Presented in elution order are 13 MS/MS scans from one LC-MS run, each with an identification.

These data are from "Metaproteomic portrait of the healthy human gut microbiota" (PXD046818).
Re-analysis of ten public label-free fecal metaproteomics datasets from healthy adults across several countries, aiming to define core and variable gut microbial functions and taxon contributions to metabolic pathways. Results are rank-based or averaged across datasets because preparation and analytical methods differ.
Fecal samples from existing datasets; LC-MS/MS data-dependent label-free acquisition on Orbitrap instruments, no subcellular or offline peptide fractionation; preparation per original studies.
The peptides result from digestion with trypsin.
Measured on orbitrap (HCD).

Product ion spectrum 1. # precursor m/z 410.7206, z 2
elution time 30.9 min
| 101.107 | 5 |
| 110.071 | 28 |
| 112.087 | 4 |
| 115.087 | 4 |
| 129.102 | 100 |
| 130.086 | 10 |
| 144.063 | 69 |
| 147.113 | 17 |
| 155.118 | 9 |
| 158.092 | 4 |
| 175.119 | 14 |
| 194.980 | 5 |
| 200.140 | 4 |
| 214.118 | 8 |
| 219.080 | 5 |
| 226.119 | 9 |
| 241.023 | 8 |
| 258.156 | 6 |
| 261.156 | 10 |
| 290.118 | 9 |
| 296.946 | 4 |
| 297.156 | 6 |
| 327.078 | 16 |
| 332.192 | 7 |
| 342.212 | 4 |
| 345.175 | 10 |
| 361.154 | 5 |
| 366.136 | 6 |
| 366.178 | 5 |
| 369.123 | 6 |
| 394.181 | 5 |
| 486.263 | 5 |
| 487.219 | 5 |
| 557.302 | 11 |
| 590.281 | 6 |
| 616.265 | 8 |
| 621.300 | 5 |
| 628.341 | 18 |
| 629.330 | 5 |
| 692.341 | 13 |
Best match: KAAAM(ox)ANK (near certain, 99%)
Labelled peaks: 101.107 [a1], 129.102 [y1-H2O], 130.086 [y1-NH3], 147.113 [y1], 200.140 [b2], 261.156 [y2], 332.192 [y3], 342.212 [b4], 486.263 [y5-CH4SO], 557.302 [y6-CH4SO], 621.300 [y6], 628.341 [y7-CH4SO], 692.341 [y7]

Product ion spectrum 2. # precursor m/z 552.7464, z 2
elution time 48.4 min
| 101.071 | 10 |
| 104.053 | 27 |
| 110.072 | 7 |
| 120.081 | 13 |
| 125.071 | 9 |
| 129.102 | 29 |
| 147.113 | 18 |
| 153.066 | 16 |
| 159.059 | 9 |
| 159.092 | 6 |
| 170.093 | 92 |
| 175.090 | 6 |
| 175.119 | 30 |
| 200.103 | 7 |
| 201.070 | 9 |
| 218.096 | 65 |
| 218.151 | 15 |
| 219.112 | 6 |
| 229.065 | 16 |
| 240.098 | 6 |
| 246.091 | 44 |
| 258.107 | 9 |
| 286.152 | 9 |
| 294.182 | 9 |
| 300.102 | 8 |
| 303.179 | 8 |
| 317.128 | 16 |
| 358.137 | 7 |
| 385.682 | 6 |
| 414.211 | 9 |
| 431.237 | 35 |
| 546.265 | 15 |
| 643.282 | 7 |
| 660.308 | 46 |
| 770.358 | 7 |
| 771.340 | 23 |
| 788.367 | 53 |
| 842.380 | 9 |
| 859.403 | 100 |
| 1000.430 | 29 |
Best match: NMAQNDQQR (near certain, 99%)
Labelled peaks: 101.071 [imm Q], 104.053 [imm M], 175.119 [y1], 200.103 [int AQ], 218.096 [a2], 229.065 [b2-NH3], 246.091 [b2], 286.152 [y2-NH3], 300.102 [b3-NH3], 303.179 [y2], 317.128 [b3], 358.137 [int QND], 385.682 [y6-H2O++], 414.211 [y3-NH3], 431.237 [y3], 546.265 [y4], 643.282 [y5-NH3], 660.308 [y5], 770.358 [y6-H2O], 771.340 [y6-NH3], 788.367 [y6], 842.380 [y7-NH3], 859.403 [y7]

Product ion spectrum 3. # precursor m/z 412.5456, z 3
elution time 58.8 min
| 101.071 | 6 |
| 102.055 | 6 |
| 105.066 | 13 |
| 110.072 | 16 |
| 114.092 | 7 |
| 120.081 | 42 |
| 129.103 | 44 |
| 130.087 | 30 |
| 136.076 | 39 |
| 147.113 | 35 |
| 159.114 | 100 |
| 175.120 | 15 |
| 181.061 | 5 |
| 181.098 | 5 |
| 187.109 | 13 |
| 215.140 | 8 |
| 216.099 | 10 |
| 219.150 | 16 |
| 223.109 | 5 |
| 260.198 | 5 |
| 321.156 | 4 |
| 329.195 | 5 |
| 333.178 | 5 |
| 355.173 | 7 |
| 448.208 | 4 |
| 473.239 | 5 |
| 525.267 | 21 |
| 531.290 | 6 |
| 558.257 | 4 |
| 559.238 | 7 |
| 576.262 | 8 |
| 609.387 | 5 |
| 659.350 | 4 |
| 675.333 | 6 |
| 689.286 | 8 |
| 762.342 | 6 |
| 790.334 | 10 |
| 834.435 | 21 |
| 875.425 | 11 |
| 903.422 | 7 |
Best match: SVSQSDRDTLK (very likely, 90%)
Labelled peaks: 101.071 [imm Q], 129.103 [y1-H2O], 130.087 [y1-NH3], 147.113 [y1], 159.114 [a2], 187.109 [b2], 215.140 [int TL], 216.099 [int SQ], 260.198 [y2], 473.239 [y8-NH3++], 525.267 [y9++], 834.435 [y7]

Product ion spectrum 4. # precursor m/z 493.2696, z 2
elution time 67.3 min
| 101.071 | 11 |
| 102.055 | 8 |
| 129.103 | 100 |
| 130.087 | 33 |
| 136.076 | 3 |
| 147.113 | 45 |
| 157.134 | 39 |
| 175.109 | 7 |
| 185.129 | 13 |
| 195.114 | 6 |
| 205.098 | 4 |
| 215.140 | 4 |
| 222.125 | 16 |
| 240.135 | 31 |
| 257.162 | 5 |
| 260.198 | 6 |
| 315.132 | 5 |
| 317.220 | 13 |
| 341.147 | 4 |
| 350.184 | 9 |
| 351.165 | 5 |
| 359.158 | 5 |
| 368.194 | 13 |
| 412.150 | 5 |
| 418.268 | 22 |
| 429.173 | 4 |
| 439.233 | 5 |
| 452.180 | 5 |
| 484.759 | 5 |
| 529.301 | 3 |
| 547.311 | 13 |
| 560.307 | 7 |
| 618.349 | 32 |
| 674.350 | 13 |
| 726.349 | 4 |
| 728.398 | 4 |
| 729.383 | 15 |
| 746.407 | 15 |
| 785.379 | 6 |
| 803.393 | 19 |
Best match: (pyro)-QKQAETGIK (near certain, 99%)
Labelled peaks: 101.071 [imm Q], 102.055 [imm E], 129.103 [y1-H2O], 130.087 [y1-NH3], 147.113 [y1], 222.125 [b2-H2O], 240.135 [b2], 257.162 [int KQ], 260.198 [y2], 317.220 [y3], 350.184 [b3-H2O], 351.165 [b3-NH3], 359.158 [int AETG], 368.194 [b3], 418.268 [y4], 439.233 [b4], 484.759 [p-NH3++], 529.301 [y5-H2O], 547.311 [y5], 618.349 [y6], 726.349 [b7], 728.398 [y7-H2O], 729.383 [y7-NH3], 746.407 [y7]

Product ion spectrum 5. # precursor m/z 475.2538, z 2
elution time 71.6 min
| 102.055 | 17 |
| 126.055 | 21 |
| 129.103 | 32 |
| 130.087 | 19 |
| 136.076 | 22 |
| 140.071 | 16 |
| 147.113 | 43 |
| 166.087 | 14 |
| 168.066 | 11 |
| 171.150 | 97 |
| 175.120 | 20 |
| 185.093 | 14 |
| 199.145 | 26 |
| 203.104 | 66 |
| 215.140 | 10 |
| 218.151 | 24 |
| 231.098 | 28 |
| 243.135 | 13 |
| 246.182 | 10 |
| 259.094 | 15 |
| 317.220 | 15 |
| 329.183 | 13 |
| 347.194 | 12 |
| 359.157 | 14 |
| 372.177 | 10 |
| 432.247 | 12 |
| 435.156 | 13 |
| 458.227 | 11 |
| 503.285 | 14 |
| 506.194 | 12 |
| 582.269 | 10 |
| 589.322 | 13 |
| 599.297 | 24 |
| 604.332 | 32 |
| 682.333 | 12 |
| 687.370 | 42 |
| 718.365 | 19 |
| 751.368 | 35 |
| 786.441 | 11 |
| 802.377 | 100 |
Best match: VVM(ox)TADAVK (near certain, 99%)
Labelled peaks: 129.103 [y1-H2O], 130.087 [y1-NH3], 147.113 [y1], 171.150 [a2], 199.145 [b2], 246.182 [y2], 317.220 [y3], 359.157 [int TADA], 432.247 [y4], 435.156 [int M(ox)TAD], 503.285 [y5], 604.332 [y6], 687.370 [y7-CH4SO], 751.368 [y7], 786.441 [y8-CH4SO]

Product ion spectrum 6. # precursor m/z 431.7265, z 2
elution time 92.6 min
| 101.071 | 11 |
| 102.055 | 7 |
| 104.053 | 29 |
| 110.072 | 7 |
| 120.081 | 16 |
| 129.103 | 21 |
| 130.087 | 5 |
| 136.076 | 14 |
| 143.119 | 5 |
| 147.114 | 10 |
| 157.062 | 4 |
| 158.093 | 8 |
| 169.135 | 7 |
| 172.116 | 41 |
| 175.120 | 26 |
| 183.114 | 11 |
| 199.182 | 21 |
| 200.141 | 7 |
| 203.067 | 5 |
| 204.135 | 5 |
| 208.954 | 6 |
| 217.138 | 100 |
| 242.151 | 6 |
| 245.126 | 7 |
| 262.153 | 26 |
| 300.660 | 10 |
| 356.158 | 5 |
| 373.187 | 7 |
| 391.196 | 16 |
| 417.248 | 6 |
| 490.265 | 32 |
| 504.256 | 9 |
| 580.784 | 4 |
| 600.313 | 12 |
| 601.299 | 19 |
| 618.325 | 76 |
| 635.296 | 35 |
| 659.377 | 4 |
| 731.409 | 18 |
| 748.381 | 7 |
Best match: MIQVESR (near certain, 99%)
Labelled peaks: 101.071 [imm Q], 102.055 [imm E], 104.053 [imm M], 158.093 [y1-NH3], 175.120 [y1], 217.138 [a2], 242.151 [int IQ], 245.126 [y2-NH3], 262.153 [y2], 300.660 [y5-H2O++], 373.187 [y3-H2O], 391.196 [y3], 490.265 [y4], 600.313 [y5-H2O], 601.299 [b5], 618.325 [y5], 731.409 [y6]

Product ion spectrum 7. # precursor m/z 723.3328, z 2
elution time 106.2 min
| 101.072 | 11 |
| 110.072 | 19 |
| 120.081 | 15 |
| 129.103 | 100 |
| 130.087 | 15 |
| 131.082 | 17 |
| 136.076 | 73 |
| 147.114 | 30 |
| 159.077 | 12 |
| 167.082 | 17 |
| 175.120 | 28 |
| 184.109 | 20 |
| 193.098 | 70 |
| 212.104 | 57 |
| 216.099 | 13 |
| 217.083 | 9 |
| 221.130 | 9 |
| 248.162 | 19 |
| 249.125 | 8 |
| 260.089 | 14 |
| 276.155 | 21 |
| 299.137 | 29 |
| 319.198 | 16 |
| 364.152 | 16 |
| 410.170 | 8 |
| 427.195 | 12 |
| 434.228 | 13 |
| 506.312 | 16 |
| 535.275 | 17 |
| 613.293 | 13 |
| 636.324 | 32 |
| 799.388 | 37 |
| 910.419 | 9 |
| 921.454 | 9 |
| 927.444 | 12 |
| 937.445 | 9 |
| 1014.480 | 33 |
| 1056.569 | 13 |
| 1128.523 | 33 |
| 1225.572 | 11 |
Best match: GYPNSQYTTDATK (near certain, 99%)
Labelled peaks: 101.072 [imm Q], 129.103 [y1-H2O], 130.087 [y1-NH3], 136.076 [imm Y], 147.114 [y1], 184.109 [int PN-CO], 193.098 [a2], 212.104 [int PN], 216.099 [int SQ], 217.083 [int TD], 248.162 [y2], 299.137 [int PNS], 319.198 [y3], 427.195 [int PNSQ], 434.228 [y4], 535.275 [y5], 613.293 [y11++], 636.324 [y6], 799.388 [y7], 910.419 [y8-NH3], 927.444 [y8], 1014.480 [y9], 1128.523 [y10], 1225.572 [y11]

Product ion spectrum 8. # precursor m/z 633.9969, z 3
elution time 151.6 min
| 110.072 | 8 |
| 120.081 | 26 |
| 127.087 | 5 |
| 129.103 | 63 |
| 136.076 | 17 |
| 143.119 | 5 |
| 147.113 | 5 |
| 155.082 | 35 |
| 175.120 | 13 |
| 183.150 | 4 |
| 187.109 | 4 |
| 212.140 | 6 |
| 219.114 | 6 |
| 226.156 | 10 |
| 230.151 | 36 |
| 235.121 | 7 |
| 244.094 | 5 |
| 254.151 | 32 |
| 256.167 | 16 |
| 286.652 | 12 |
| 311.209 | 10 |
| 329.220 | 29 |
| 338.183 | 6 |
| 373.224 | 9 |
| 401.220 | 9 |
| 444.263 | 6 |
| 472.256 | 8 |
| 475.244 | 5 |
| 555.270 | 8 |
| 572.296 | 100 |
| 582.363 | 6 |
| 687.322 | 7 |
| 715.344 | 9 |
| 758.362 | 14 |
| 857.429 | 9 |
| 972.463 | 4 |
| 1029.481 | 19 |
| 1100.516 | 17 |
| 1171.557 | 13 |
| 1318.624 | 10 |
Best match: TKVPGVFAAGDVADPHYR (near certain, 99%)
Labelled peaks: 110.072 [imm H], 120.081 [imm F], 127.087 [int PG-CO], 136.076 [imm Y], 155.082 [int PG], 175.120 [y1], 212.140 [b2-H2O], 219.114 [int FA], 230.151 [b2], 235.121 [int PH], 244.094 [int AGD], 254.151 [int VPG], 286.652 [y4++], 311.209 [b3-H2O], 329.220 [b3], 338.183 [y2], 401.220 [int PGVF], 472.256 [int PGVFA], 475.244 [y3], 555.270 [y4-NH3], 572.296 [y4], 582.363 [b6], 687.322 [y5], 758.362 [y6], 857.429 [y7], 972.463 [y8], 1029.481 [y9], 1100.516 [y10], 1171.557 [y11], 1318.624 [y12]

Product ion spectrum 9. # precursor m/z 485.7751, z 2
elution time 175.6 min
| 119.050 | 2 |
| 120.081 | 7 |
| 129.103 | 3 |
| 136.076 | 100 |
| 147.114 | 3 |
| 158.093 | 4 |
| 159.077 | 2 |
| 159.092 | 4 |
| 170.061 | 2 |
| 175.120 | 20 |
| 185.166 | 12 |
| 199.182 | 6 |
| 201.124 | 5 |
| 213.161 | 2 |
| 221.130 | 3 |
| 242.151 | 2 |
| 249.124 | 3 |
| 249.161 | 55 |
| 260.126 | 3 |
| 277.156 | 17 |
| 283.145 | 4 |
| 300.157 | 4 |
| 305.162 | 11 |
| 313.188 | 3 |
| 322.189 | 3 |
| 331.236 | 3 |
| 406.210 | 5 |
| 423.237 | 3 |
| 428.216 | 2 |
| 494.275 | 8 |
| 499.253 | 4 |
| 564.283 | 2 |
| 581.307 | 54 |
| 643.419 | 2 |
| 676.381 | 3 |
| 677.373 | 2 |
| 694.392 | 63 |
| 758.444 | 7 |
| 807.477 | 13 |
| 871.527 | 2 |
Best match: YLLSATFR (near certain, 99%)
Labelled peaks: 120.081 [imm F], 136.076 [imm Y], 158.093 [y1-NH3], 159.077 [int SA], 175.120 [y1], 201.124 [int LS], 221.130 [int TF-CO], 249.124 [int TF], 249.161 [a2], 260.126 [int SAT], 277.156 [b2], 305.162 [y2-NH3], 322.189 [y2], 406.210 [y3-NH3], 423.237 [y3], 494.275 [y4], 564.283 [y5-NH3], 581.307 [y5], 676.381 [y6-H2O], 694.392 [y6], 807.477 [y7]

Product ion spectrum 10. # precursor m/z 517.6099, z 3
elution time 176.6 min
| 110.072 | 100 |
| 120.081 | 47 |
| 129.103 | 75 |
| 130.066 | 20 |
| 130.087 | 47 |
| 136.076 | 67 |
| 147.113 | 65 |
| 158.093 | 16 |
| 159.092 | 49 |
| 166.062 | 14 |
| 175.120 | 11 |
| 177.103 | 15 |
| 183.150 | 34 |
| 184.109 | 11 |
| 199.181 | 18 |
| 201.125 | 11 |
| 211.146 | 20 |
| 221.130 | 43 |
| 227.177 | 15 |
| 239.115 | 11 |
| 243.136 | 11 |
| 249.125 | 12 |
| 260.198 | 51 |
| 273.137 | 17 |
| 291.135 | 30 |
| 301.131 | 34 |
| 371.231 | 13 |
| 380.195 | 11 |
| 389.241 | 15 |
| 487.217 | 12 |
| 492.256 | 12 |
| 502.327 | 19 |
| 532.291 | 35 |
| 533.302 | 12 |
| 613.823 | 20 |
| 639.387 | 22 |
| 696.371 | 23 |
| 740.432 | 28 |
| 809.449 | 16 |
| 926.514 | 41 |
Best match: NPLYHWTHLELK (near certain, 99%)
Labelled peaks: 110.072 [imm H], 129.103 [y1-H2O], 130.087 [y1-NH3], 136.076 [imm Y], 147.113 [y1], 159.092 [imm W], 183.150 [int PL-CO], 184.109 [a2], 211.146 [int PL], 239.115 [int TH], 243.136 [int LE], 260.198 [y2], 273.137 [int YH-CO], 301.131 [int YH], 371.231 [y3-H2O], 380.195 [int HLE], 389.241 [y3], 502.327 [y4], 532.291 [y8++], 613.823 [y9++], 639.387 [y5], 740.432 [y6], 926.514 [y7]

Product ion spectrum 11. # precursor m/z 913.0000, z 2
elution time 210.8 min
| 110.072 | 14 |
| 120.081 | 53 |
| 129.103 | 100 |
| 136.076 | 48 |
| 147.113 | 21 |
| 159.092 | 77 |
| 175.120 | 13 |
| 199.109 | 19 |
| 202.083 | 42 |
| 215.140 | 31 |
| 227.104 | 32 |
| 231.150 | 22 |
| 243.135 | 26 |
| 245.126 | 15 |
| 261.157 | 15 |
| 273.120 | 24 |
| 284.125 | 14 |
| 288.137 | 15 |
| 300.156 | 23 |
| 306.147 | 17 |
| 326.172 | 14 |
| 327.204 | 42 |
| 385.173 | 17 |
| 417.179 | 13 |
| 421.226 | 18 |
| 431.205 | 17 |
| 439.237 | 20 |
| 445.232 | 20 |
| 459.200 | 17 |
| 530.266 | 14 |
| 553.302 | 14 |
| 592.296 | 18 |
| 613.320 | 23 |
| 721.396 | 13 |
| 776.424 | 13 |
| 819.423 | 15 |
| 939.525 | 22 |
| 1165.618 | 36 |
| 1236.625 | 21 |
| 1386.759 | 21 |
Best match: KYFPDATILALTTNEK (very likely, 90%)
Labelled peaks: 120.081 [imm F], 129.103 [y1-H2O], 136.076 [imm Y], 147.113 [y1], 284.125 [int PDA], 385.173 [int PDAT], 421.226 [b3-H2O], 439.237 [b3], 592.296 [y5], 776.424 [y7], 1386.759 [y13]

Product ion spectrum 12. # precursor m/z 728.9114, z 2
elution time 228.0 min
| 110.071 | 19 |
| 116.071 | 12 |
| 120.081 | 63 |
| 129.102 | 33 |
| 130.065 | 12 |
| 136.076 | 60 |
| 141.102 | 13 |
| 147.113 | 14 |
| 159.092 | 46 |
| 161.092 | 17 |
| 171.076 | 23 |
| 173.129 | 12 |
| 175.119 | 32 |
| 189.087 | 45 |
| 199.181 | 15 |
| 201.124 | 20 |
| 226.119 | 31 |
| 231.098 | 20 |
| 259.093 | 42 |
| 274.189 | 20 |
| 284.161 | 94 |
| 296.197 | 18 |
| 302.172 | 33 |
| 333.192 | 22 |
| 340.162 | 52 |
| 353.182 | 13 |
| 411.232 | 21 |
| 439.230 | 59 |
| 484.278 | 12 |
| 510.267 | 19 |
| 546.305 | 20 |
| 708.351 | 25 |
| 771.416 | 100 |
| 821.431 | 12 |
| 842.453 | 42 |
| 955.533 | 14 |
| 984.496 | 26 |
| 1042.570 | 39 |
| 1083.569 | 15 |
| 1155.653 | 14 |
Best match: STILSLAPQNVWK (near certain, 99%)
Labelled peaks: 129.102 [y1-H2O], 147.113 [y1], 159.092 [imm W], 161.092 [a2], 171.076 [b2-H2O], 173.129 [int LS-CO], 189.087 [b2], 201.124 [int LS], 226.119 [int PQ], 284.161 [b3-H2O], 302.172 [b3], 333.192 [y2], 340.162 [int PQN], 439.230 [int PQNV], 484.278 [b5-H2O], 546.305 [y4], 771.416 [y6], 842.453 [y7], 955.533 [y8], 1042.570 [y9], 1155.653 [y10]

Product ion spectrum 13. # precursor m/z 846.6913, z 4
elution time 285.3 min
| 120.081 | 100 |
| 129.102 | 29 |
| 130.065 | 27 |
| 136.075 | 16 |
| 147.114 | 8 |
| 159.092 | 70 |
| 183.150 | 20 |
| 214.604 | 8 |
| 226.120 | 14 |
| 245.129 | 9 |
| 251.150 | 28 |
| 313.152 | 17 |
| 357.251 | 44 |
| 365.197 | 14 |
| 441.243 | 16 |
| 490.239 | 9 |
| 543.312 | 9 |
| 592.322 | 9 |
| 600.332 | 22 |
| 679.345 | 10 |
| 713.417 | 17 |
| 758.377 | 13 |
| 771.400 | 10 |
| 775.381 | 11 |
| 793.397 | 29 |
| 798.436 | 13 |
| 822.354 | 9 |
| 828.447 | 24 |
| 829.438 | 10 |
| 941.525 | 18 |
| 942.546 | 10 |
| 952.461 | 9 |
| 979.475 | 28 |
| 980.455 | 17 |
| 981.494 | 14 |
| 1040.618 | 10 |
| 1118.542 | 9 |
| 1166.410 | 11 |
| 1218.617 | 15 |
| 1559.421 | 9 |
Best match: LHNLNSNWFPAGSKPFIYQEVIDLGGEPIK (very likely, 90%)
Labelled peaks: 120.081 [imm F], 129.102 [y1-H2O], 136.075 [imm Y], 147.114 [y1], 159.092 [imm W], 226.120 [int PAG], 245.129 [int FP], 251.150 [b2], 313.152 [int PAGS], 357.251 [y3], 365.197 [b3], 441.243 [int PAGSK], 490.239 [b8++], 543.312 [y5], 592.322 [b5], 600.332 [y6], 679.345 [b6], 713.417 [y7], 775.381 [b7-H2O], 793.397 [b7], 828.447 [y8], 941.525 [y9], 979.475 [b8], 1040.618 [y10]